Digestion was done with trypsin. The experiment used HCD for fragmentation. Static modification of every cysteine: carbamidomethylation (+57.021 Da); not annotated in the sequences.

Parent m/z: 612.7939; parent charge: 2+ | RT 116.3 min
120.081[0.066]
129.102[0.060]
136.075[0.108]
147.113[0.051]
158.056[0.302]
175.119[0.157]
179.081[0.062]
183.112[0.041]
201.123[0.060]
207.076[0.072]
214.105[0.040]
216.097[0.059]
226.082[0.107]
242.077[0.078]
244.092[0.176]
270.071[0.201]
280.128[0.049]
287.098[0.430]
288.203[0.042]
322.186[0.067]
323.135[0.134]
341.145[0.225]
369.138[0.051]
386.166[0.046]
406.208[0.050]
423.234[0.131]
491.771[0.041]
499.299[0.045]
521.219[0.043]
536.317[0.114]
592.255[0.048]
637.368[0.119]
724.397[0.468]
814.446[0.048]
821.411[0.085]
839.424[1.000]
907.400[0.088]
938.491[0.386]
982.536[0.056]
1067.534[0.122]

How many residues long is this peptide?
Residues: 10.

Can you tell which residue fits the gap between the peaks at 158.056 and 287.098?
Gap of 129.042 observed, consistent with residue mass 129.043 for glutamate (E).

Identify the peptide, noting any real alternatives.
[+43.0058]-NEVDSTLTFR
Conf.: 99%

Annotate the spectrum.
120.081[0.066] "Imm-F"
129.102[0.060] "unknown"
136.075[0.108] "unknown"
147.113[0.051] "unknown"
158.056[0.302] "b1"
175.119[0.157] "y1"
179.081[0.062] "unknown"
183.112[0.041] "unknown"
201.123[0.060] "unknown"
207.076[0.072] "unknown"
214.105[0.040] "unknown"
216.097[0.059] "unknown"
226.082[0.107] "unknown"
242.077[0.078] "unknown"
244.092[0.176] "unknown"
270.071[0.201] "b2-NH3"
280.128[0.049] "unknown"
287.098[0.430] "b2"
288.203[0.042] "unknown"
322.186[0.067] "y2"
323.135[0.134] "unknown"
341.145[0.225] "unknown"
369.138[0.051] "b3-NH3"
386.166[0.046] "b3"
406.208[0.050] "y3-NH3"
423.234[0.131] "y3"
491.771[0.041] "unknown"
499.299[0.045] "unknown"
521.219[0.043] "unknown"
536.317[0.114] "y4"
592.255[0.048] "unknown"
637.368[0.119] "y5"
724.397[0.468] "y6"
814.446[0.048] "unknown"
821.411[0.085] "y7-H2O"
839.424[1.000] "y7"
907.400[0.088] "unknown"
938.491[0.386] "y8"
982.536[0.056] "unknown"
1067.534[0.122] "y9"

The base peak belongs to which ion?
m/z 839.424: y7, the last 7 residues (DSTLTFR), charge 1+.

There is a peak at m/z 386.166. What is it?
For m/z 386.166, the assignment is b3: the first 3 residues (NEV), charge 1+.

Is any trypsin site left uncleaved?
None were missed.

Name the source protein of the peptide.
Succinate dehydrogenase [ubiquinone] iron-sulfur subunit, mitochondrial (SDHB, P21912), residues 81 to 90.